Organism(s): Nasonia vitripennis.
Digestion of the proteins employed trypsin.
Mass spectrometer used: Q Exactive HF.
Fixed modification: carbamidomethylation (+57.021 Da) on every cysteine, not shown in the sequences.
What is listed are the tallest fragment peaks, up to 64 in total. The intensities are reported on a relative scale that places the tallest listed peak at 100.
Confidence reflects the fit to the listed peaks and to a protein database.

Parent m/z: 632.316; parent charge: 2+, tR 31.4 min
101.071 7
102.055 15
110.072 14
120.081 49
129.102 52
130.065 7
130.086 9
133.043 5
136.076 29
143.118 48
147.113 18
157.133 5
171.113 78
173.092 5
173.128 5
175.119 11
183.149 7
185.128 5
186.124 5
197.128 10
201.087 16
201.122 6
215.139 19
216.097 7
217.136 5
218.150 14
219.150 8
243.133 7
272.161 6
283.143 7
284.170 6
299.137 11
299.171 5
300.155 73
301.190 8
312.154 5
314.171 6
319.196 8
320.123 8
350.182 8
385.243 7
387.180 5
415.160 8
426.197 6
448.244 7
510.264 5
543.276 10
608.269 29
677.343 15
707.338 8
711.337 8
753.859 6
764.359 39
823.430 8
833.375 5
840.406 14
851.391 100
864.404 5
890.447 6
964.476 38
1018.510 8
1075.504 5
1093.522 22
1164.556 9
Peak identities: 147.113 y1; 218.150 y2; 319.196 y3; 448.244 y4; 608.269 y5; 707.338 y6; 764.359 y7; 851.391 y8; 426.197 y8++; 964.476 y9; 1093.522 y10; 1164.556 y11; 171.113 b2; 300.155 b3; 129.102 y1-H2O; 130.086 y1-NH3; 201.122 y2-NH3; 301.190 y3-H2O; 833.375 y8-H2O; 1075.504 y10-H2O; 143.118 a2; 272.161 a3; 173.092 internal TA; 201.087 internal AE; 215.139 internal EI-CO; 243.133 internal EI; 314.171 internal AEI; 102.055 imm(E); 133.043 imm(C(cam))
Putative peptide: VAEISGVCETAK
Reliability: 99%
Lower-ranked matches: n/a
PTMs: only the fixed ones
Theoretical neutral mass: 1262.6177 Da
Explained intensity: 67%
Bond coverage: 11 of 11
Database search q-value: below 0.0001
Protein match: Plus3 domain-containing protein (A0A7M7T731)
Residues: 394-405
Organism: Nasonia vitripennis
Order not shown by the fragments: none